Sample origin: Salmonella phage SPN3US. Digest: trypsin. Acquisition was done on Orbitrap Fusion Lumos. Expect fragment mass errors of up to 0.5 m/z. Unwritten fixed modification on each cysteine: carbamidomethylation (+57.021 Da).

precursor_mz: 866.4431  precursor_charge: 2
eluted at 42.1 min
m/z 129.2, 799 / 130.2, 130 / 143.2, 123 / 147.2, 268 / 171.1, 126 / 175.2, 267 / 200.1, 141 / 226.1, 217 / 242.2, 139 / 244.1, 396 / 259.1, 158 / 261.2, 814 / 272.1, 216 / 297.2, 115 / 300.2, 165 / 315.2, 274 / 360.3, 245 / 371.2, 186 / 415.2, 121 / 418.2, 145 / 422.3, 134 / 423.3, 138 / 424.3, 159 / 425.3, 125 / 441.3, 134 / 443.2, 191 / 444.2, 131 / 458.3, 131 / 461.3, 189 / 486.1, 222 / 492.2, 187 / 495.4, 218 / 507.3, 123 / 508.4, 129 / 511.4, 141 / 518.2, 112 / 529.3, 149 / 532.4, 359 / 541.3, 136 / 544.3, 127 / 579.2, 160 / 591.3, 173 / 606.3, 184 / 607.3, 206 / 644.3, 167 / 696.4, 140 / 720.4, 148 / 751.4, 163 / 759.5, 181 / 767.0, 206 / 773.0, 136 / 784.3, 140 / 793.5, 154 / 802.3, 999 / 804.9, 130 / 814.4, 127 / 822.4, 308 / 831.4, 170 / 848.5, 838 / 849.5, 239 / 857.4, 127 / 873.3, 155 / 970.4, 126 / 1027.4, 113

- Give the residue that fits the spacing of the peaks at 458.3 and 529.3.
  Observed 71.0, residue mass 71.0, matched to alanine (A).

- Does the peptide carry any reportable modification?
  Yes: methylation on E4.

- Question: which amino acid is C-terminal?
  K, that is, lysine.

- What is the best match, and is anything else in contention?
  AKDE(me)ADEKDAIATVNK [0.85]

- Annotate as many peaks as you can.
  y1	147.2
y2	261.2
y3	360.3
y4	461.3
y5	532.4
y8	831.4
y14²⁺	767.0
b2	200.1
b3	315.2
b4	458.3
b5	529.3
b6	644.3
y1-H2O	129.2
b3-H2O	297.2
b4-NH3	441.3
b5-H2O	511.4
parent-H2O²⁺	857.4